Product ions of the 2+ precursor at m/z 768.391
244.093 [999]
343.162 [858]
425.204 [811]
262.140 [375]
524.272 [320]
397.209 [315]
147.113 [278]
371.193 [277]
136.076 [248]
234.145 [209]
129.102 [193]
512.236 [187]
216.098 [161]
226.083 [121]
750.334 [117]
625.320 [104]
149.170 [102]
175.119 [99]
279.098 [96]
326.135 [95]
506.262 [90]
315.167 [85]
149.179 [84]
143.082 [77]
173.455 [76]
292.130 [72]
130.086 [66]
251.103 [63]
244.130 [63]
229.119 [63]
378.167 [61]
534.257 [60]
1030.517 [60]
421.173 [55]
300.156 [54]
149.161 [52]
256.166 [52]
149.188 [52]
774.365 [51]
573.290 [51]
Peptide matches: {"YQTLAK(cam)SNPEEAK": "40%"}
Fragment assignments: y1-H2O (129.10); y1-NH3 (130.09); immonium Y (136.08); y1 (147.11); b2 (292.13); b4 (506.26); y5 (573.29); y7 (774.37); y9 (1030.52)

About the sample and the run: In terms of species, the sample is from Fusobacterium nucleatum subsp. nucleatum ATCC 23726. Digest: trypsin. Note that the data were acquired on Orbitrap Fusion with HCD fragmentation.